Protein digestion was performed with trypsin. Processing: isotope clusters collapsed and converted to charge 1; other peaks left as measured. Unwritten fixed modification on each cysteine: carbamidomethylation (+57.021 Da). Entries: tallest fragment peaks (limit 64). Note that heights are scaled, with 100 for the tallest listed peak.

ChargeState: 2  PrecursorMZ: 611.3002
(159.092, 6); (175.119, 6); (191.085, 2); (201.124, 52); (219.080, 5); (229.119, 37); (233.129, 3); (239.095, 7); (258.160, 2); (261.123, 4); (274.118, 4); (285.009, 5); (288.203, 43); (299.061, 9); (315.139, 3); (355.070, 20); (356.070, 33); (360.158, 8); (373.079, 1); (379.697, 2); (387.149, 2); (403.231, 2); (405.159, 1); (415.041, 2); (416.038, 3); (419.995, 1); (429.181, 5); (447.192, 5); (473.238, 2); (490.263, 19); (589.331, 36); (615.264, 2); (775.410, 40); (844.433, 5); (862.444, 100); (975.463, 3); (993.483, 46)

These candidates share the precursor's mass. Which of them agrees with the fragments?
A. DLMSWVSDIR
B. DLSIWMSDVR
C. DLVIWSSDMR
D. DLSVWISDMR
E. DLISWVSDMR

Answer: A

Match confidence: confident
Peak labels: 159.092 = imm W | 175.119 = y1 | 191.085 = int. MS-CO | 201.124 = a2 | 219.080 = int. MS | 229.119 = b2 | 274.118 = int. SW | 288.203 = y2 | 360.158 = b3 | 379.697 = y6-NH3++ | 387.149 = int. MSW-H2O | 403.231 = y3 | 405.159 = int. MSW | 429.181 = b4-H2O | 447.192 = b4 | 473.238 = y4-NH3 | 490.263 = y4 | 589.331 = y5 | 615.264 = b5-H2O | 775.410 = y6 | 844.433 = y7-H2O | 862.444 = y7 | 993.483 = y8